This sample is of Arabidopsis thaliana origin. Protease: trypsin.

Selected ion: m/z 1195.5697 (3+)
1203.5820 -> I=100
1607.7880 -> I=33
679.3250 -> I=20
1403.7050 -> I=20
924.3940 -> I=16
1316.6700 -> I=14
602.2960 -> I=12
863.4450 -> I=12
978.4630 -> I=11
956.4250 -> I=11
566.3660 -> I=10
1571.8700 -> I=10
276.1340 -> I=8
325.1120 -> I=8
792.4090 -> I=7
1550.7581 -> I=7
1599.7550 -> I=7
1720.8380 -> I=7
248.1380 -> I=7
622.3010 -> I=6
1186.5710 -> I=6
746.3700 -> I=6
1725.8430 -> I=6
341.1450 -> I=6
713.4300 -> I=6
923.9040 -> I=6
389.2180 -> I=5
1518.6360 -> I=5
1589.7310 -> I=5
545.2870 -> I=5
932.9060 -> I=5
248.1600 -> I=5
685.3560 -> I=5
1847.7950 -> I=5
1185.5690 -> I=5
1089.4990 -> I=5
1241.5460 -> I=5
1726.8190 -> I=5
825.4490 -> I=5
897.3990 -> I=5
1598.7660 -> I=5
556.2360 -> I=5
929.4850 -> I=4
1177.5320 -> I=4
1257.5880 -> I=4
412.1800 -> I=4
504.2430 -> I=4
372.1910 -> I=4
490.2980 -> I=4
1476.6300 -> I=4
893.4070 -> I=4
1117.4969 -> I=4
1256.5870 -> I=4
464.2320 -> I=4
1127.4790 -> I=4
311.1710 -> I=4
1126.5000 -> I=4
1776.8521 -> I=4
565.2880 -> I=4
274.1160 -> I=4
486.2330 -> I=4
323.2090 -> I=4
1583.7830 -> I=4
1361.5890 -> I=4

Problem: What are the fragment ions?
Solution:
y12: 1203.58
y16: 1607.79
y7: 679.33
y14: 1403.71
b18-17^2: 924.39
y13: 1316.67
y12^2: 602.30
y9: 863.45
y10: 978.46
b2: 276.13
y8: 792.41
y15: 1550.76
a2: 248.14
y6: 622.30
y12-18 13C: 1186.57
PQD internal: 341.15
b18-18^2: 923.90
b3: 389.22
b14-17: 1518.64
y32-18^2: 1589.73
b18^2: 932.91
y2: 248.16
b18-17: 1847.80
y12-18: 1185.57
y11-17: 1089.50
PQDA internal: 412.18
b4: 504.24
b3-17: 372.19
y4: 464.23
b22-17^2: 1126.50
y5: 565.29
b4-18: 486.23

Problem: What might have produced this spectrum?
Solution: QFLDSFGGTEHNTTSGNAIGFSLPQDALGGTTDTK
Confidence: high

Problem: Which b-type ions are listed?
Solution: b2, b3, b4 and b18.

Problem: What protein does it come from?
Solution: Dynamin-like protein ARC5 (ARC5, Q84N64), residues 587 to 621; number of other genes with the same peptide: 1.

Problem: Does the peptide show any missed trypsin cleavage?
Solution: No missed cleavages.

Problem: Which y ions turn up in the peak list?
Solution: y2, y4, y5, y6, y7, y8, y9, y10, y12, y13, y14, y15 and y16.